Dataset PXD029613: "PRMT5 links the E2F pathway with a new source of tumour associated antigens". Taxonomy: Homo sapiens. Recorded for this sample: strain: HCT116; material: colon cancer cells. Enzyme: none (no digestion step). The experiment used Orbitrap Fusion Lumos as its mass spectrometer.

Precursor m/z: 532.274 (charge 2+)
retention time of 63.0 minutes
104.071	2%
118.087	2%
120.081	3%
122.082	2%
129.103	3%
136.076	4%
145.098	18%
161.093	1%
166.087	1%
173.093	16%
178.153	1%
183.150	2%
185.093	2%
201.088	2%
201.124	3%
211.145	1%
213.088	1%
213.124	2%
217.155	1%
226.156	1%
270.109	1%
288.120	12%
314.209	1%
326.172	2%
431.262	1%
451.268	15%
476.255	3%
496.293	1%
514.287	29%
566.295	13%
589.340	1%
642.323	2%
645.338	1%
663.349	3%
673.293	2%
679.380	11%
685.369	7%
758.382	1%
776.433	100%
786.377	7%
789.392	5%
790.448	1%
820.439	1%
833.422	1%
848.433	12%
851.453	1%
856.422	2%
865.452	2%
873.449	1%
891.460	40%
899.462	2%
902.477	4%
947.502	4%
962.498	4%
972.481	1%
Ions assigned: 451.268 (y3) | 566.295 (y4) | 679.380 (y5) | 776.433 (y6) | 891.460 (y7) | 962.498 (y8) | 173.093 (b2) | 288.120 (b3) | 873.449 (y7-H2O) | 270.109 (b3-H2O) | 145.098 (a2) | 183.150 (internal PL-CO) | 185.093 (internal DP-CO) | 211.145 (internal PL) | 213.088 (internal DP) | 326.172 (internal DPL) | 645.338 (internal PLDYR) | 136.076 (imm(Y))
Best hit: TADPLDYRL, 99%
PTMs: none
Elemental formula: C47H74N12O16
Calculated monoisotopic mass: 1062.5346 Da
Matched intensity: 67%
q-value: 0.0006
Protein match: Nuclear pore complex protein Nup98-Nup96 (NUP98, P52948)
Protein positions: 1516-1524
Measured neutral mass: 1062.533 Da